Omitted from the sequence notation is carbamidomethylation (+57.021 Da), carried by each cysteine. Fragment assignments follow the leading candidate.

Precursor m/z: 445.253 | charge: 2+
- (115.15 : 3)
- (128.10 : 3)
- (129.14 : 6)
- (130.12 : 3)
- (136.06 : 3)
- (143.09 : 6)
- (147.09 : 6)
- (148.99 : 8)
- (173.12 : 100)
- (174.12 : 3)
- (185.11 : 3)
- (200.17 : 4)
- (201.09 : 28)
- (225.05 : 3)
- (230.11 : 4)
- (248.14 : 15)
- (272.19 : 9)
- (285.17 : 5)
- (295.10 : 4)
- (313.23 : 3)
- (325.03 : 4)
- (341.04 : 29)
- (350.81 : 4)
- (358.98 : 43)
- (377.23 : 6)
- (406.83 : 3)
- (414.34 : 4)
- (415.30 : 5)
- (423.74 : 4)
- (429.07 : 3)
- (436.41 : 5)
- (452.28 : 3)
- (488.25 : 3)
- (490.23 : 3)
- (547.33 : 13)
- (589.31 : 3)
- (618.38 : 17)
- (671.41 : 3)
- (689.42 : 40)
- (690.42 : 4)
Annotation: 147.09 [y1 +K]; 248.14 [y2 +T]; 377.23 [y3 +E]; 490.23 [y4 +I]; 547.33 [y5 +G]; 618.38 [y6 +A]; 689.42 [y7 +A]; 201.09 [b2 +SL]; 272.19 [b3 +A]; 129.14 [y1-H2O]; 230.11 [y2-H2O]; 671.41 [y7-H2O]; 173.12 [a2]; 690.42 [y7 M+1]
Peptide: SLAAGIETK
Probability: 99%
Modified residues: none; Molecular formula: C38H68N10O14; Share of listed intensity explained: 61%; Precursor neutral mass: 888.491 Da; Residues the ladder does not order: S1-L2

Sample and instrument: Species listed for the study: Rhizobium sp. Leaf68 and Sphingomonas sp. Leaf257. Digest: trypsin. Instrument: Orbitrap Fusion, HCD. Low-resolution MS/MS; allow 0.5 m/z on fragment masses.